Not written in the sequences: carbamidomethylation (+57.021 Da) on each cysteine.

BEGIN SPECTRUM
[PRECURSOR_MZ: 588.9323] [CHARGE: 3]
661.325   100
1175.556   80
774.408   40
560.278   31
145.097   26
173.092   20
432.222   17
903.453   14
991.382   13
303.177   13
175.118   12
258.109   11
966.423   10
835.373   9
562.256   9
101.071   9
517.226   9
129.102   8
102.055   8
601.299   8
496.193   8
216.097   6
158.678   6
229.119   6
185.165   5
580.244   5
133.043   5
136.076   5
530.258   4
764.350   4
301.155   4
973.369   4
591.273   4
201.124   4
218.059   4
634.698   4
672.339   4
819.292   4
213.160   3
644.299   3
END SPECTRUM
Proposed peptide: TASQEGCQELTQEQR (very strong)
Calculated monoisotopic mass: 1763.7744 Da | Precursor error: +0.4 ppm | Share of listed intensity explained: 64% | Backbone bonds with an ion: 9 of 14 | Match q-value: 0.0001 | From protein: Peroxisomal ATPase PEX1 (PEX1, O43933) | Position in protein: 1179-1193 | Residues the ladder does not order: T1-A2, S3-E5, G6-Q8
Assigned peaks:
| m/z | ion |
|---|---|
| 101.071 | imm Q |
| 102.055 | imm E |
| 133.043 | imm C(cam) |
| 145.097 | a2+ |
| 173.092 | b2+ |
| 175.118 | y1+ |
| 216.097 | int. SQ |
| 218.059 | int. GC |
| 258.109 | int. QE |
| 303.177 | y2+ |
| 432.222 | y3+ |
| 517.226 | b5+ |
| 560.278 | y4+ |
| 644.299 | y5-NH3+ |
| 661.325 | y5+ |
| 774.408 | y6+ |
| 903.453 | y7+ |
| 973.369 | b9-H2O+ |
| 991.382 | b9+ |

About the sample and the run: The material is from Homo sapiens. Sample conditions: strain: HCT116; material: cells; treatment: DSP crosslinking; extract: immunoprecipitation, on-bead tryptic digest. Digestion: trypsin. Spectra were acquired on Q Exactive Plus. Peaks come from MaxQuant's processed lists, in which most multiply charged fragments are given as 1+.